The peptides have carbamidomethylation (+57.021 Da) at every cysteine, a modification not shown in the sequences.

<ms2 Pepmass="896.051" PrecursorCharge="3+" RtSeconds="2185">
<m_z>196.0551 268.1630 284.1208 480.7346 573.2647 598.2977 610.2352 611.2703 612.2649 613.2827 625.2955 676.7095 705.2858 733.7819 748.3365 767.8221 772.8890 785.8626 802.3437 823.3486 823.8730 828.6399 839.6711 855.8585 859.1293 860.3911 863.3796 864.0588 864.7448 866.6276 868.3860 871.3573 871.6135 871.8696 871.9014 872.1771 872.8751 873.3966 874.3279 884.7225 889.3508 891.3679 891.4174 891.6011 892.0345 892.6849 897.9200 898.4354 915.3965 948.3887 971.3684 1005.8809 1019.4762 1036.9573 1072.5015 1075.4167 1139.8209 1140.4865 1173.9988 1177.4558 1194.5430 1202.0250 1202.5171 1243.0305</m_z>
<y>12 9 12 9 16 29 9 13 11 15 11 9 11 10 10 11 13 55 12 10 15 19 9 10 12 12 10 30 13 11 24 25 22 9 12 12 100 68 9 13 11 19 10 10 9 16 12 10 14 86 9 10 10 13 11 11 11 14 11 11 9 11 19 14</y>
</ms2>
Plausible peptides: {"DPAGCLNEGMAPPT(ph)PPKNPEEEQK": "probable"}
Matched intensity: 19%
Bond coverage: 5 of 23
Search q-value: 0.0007
Source protein: Kalirin (KALRN, O60229)
Position in protein: 1900-1923
Species: Homo sapiens
Order taken from the database: D1-A3, G4-L6, N7-A11, P12-T14, P15-K17, N18-K24
Identified fragments: 873.3966 -> y7, 785.8626 -> y13^2, 598.2977 -> y10^2, 1202.5171 -> y21^2+i, 1036.9573 -> y18^2, 284.1208 -> b3, 1202.0250 -> y21^2

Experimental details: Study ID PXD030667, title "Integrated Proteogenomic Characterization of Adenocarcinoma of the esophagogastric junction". Source species: Homo sapiens. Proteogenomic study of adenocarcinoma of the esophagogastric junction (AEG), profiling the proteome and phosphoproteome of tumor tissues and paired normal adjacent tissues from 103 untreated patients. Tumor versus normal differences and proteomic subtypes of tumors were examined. Digestion of the proteins employed trypsin. Mass spectrometer used: autoflex.